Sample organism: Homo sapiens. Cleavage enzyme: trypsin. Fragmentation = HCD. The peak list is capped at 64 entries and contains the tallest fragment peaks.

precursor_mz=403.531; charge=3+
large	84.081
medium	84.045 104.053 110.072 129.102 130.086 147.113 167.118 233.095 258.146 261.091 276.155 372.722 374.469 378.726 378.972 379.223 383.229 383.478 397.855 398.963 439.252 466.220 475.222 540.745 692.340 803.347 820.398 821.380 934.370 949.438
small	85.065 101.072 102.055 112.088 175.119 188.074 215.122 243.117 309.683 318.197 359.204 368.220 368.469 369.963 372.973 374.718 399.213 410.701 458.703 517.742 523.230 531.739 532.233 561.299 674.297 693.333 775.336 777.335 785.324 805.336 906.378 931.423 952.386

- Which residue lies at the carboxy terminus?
  K, that is, lysine.

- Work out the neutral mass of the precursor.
  Using (m/z − 1.00728) × 3, the mass is 1207.571 Da.

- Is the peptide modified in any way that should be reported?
  No modifications to list.

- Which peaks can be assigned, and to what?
  * 147.113 = y1 +K
* 276.155 = y2 +E
* 561.299 = y4 +RE
* 692.340 = y5 +M
* 820.398 = y6 +Q
* 410.701 = y6^2+
* 949.438 = y7 +E
* 475.222 = y7^2+
* 540.745 = y8^2+ +M
* 531.739 = b8^2+
* 129.102 = y1-18
* 130.086 = y1-17
* 258.146 = y2-18
* 931.423 = y7-18
* 466.220 = y7-18^2+
* 532.233 = y8-17^2+
* 243.117 = b2-17
* 458.703 = b7-17^2+
* 523.230 = b8-17^2+
* 397.855 = precursor-17^3+
* 84.045 = Imm-E-18
* 84.081 = Imm-K-17
* 101.072 = Imm-Q
* 102.055 = Imm-E
* 104.053 = Imm-M
* 112.088 = Imm-R-17

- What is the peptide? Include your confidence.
  KMEQMREEK
ID confidence: high

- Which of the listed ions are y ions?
  y1, y2, y4, y5, y6, y7 and y8.

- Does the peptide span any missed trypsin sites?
  The enzyme failed to cut after K1 and R6, giving a count of 2.

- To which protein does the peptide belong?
  Leucine-rich repeat and calponin homology domain-containing protein 1 (LRCH1, Q9Y2L9), residues 572 to 580.

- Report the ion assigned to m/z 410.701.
  The ion y6^2+ gives the peak at m/z 410.701; it corresponds to the last 6 residues (QMREEK), charge 2+.